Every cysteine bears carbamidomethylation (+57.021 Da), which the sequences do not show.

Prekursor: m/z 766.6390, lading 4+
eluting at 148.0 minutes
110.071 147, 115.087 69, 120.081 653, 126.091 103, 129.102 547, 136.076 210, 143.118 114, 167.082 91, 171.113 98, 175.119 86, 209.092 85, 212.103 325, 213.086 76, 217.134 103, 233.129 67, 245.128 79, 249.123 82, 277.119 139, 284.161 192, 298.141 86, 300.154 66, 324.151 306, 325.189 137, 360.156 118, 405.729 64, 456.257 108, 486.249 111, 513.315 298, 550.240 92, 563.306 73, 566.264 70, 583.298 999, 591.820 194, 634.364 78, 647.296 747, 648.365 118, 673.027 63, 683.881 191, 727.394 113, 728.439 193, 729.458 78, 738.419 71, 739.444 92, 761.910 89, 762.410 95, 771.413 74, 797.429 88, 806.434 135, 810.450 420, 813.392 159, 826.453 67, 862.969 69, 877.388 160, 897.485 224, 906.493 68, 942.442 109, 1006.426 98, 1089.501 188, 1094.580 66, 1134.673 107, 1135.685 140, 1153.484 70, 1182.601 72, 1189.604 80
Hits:
  RKLDPAEPFAGLASSALSVFETEPGGGGM[Oxidation]R | near certain
Molecular formula: C133H211N37O44S
Theoretical neutral mass: 3062.5131 Da
Mass error: +4.5 ppm
Matched intensity: 68%
Protein: GATOR2 complex protein WDR24 (WDR24, Q96S15)
Position in protein: 381-410
Taxon: Homo sapiens
Measured neutral mass: 3062.527 Da
Residues whose order the peaks leave open: R1-D4, P5-E7, P8-A10, S15-A16, T22-E23, G25-M29
Peak identities: b11-17^2 = 583.298; y7 = 647.296; F immonium = 120.081; b7 = 810.450; int(PGG) = 212.103; y7^2 = 324.151; b4 = 513.315; b18-18^2 = 897.485; b11^2 = 591.820; b13^2 = 683.881; y11-64 = 1089.501; y9 = 877.388; y9-64 = 813.392; int(FE) = 277.119; b16^2 = 806.434; b12^2 = 648.365; int(GL-28) = 143.118; b14^2 = 727.394; b13^3 = 456.257; int(PF-28) = 217.134; int(GL) = 171.113; y10 = 1006.426; b15-17^2 = 762.410; y6 = 550.240; b15-18^2 = 761.910; b16-18^2 = 797.429; int(PAE) = 298.141; y1 = 175.119; int(FE-28) = 249.123; int(PF) = 245.128; int(DP) = 213.086; b10^2 = 563.306; y11 = 1153.484; b17^2 = 862.969; b18^2 = 906.493; b7^2 = 405.729

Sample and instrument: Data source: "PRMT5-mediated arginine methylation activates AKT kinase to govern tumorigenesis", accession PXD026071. The sample under study is from Homo sapiens. Recorded for this sample: strain: HEK293T; material: cells; genotype: HA-AKT1 overexpression; time: 48 h post transfection; extract: HA immunoprecipitation, AKT1 gel band. Protein cleavage by trypsin. How were the spectra acquired? On Orbitrap Fusion Lumos, using HCD.